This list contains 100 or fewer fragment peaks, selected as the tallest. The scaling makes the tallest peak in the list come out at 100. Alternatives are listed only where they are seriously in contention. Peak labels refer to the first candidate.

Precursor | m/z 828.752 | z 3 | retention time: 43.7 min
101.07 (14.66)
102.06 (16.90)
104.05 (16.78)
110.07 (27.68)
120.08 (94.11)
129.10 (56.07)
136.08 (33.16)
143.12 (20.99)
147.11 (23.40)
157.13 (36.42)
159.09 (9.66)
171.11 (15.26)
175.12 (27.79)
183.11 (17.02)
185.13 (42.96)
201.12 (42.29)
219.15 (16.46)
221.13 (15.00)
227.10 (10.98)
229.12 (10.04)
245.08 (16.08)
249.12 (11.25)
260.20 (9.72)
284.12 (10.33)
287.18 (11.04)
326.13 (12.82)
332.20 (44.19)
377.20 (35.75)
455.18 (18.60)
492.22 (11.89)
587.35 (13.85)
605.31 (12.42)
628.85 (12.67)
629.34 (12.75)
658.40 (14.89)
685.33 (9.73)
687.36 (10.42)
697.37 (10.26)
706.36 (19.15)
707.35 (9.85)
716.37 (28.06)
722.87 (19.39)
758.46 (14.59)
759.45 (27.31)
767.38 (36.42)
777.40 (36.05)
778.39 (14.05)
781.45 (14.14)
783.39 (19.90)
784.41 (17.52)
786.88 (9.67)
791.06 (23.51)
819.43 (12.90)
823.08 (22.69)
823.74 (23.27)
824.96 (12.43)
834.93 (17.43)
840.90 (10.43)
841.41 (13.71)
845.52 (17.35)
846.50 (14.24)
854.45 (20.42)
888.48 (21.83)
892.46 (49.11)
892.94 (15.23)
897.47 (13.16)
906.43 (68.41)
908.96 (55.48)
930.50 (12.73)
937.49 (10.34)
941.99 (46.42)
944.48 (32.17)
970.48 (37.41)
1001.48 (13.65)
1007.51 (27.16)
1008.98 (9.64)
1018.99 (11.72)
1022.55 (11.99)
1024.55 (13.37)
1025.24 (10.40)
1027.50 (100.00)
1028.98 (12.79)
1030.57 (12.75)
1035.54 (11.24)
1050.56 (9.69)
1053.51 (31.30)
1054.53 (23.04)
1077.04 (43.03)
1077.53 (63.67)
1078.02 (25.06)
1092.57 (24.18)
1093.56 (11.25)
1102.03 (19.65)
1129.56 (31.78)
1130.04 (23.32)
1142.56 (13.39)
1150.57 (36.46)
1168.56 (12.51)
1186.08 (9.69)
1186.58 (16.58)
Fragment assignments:
1027.50	y(18)^2+
120.08	immonium F
906.43	y(8)
332.20	b(3)
1077.04	y(19)^2+
185.13	b(2)
970.48	y(17)^2+
1150.57	y(20)^2+
157.13	a(2)
767.38	y(20)^3+
777.40	y(7)
377.20	y(3)
1053.51	y(9)
716.37	b(13)^2+
175.12	y(1)
791.06	y(21)^3+
1054.53	b(19)^2+
823.08	prec-NH3^3+
783.39	y(14)^2+
706.36	y(6)
102.06	immonium E
104.05	immonium M
1186.58	y(21)^2+ isotope
841.41	y(15)^2+ isotope
605.31	y(5)
492.22	y(4)
1018.99	y(18)-NH3^2+
840.90	y(15)^2+
1186.08	y(21)^2+
Proposed peptide: LAFVNKMDRLGADFEATLDAMR (confidence 0.99)
Modifications: none; Calculated mass: 2483.2301 Da; Source protein: Elongation factor G (fusA-2, Q72B39); Position in protein: 135-156; Precursor neutral mass: 2483.234 Da; Order not shown by the fragments: K6-M7, R9-D13, A20-M21

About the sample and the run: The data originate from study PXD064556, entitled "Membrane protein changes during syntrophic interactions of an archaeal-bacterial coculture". Organisms in this study: Nitratidesulfovibrio vulgaris str. Hildenborough and Methanococcus maripaludis S2. Cleaved with trypsin. Spectra were recorded on Orbitrap Exploris 480 using HCD fragmentation.